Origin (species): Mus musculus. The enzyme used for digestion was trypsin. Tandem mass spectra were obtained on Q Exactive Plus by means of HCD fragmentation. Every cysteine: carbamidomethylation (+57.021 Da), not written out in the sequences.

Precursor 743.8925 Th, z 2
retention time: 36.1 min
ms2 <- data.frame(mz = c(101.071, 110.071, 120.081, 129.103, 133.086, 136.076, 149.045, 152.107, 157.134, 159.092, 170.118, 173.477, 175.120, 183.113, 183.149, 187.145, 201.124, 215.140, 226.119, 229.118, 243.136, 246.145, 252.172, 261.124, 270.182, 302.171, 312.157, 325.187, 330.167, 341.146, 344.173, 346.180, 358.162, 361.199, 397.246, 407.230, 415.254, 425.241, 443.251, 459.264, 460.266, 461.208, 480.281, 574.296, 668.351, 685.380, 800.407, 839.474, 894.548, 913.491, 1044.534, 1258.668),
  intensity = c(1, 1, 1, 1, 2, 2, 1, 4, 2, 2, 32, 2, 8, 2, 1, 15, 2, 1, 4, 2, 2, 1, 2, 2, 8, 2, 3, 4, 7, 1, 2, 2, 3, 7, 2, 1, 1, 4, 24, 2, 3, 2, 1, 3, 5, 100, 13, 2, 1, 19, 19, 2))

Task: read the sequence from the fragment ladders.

A neutral mass of 1485.770 Da follows from the precursor at m/z 743.8925 with charge 2+.

The y series goes from the C-terminus, and its starting value is water plus a proton (19.018):
y1 175.120: +156.102 = R
y2 361.199: +186.079 = W
y3 460.266: +99.067 = V
y5 685.380: +225.114 = a gap that could be P + Q
y6 800.407: +115.027 = D
y7 913.491: +113.084 = L/I
y8 1044.534: +131.043 = M
y(n) 1258.668: +214.134 = a gap that could be L/I + T
Delta mass, final y ion to intact peptide (MH+): 228.11 = a gap that could be D + L/I, or E + V, or M + P

With a proton (1.007) as the starting point, the b ladder from the N-terminus reads:
b2 229.118: +228.111 = a gap that could be D + L/I, or E + V, or M + P
b(n) 443.251: +214.133 = a gap that could be L/I + T
b(n) 574.296: +131.045 = M

Together the steps give {228.111}{214.133}MLD{225.114}VWR, with each open stretch written as its mass. Any L could be I.

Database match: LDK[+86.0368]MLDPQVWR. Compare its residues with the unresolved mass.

The gap of 228.111 is LD, calculated 228.111.
The gap of 214.133 is K[+86.0368], calculated 214.132.
The gap of 225.114 is PQ, calculated 225.111.
Calculated mass 1485.765 Da; observed 1485.770 Da.

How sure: 90%
Fragment annotation: 175.120 (y1 +R), 361.199 (y2 +W), 460.266 (y3 +V), 685.380 (y5 +PQ), 800.407 (y6 +D), 913.491 (y7 +L), 1044.534 (y8 +M), 1258.668 (y9 +K[+86.0368]), 229.118 (b2 +LD), 443.251 (b3 +K[+86.0368]), 574.296 (b4 +M), 344.173 (y2-NH3), 668.351 (y5-NH3), 425.241 (b3-H2O), 201.124 (a2), 415.254 (a3), 226.119 (internal-PQ), 302.171 (internal-DK[+86.0368]-CO), 325.187 (internal-PQV), 330.167 (internal-DK[+86.0368]), 341.146 (internal-DPQ), 346.180 (internal-K[+86.0368]M), 459.264 (internal-K[+86.0368]ML), 461.208 (internal-DK[+86.0368]M), 101.071 (Q immonium), 159.092 (W immonium)